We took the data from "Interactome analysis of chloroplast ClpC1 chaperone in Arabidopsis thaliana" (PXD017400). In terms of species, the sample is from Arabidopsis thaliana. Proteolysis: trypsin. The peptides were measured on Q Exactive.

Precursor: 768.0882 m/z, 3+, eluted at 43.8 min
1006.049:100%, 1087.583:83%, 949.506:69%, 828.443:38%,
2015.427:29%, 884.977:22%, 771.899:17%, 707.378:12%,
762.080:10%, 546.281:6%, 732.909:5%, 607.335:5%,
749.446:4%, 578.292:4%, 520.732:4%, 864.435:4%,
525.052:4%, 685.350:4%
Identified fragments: 607.335 is y10 2+, 707.378 is y12 2+, 771.899 is y13 2+, 828.443 is y14 2+, 884.977 is y15 2+, 949.506 is y16 2+, 1006.049 is y17 2+, 1087.583 is y18 2+, 762.080 is prec-H2O 3+
Peptide call: KYIELLEAEIEELNRQVGR
Reliability: 90%
Alternatives: -
Formula: C101H168N28O33 | Intensity explained: 85% | Backbone bonds with an ion: 8 of 18 | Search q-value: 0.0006 | Precursor neutral mass: 2301.243 Da | Residues the ladder does not order: A8-E9, I10-R19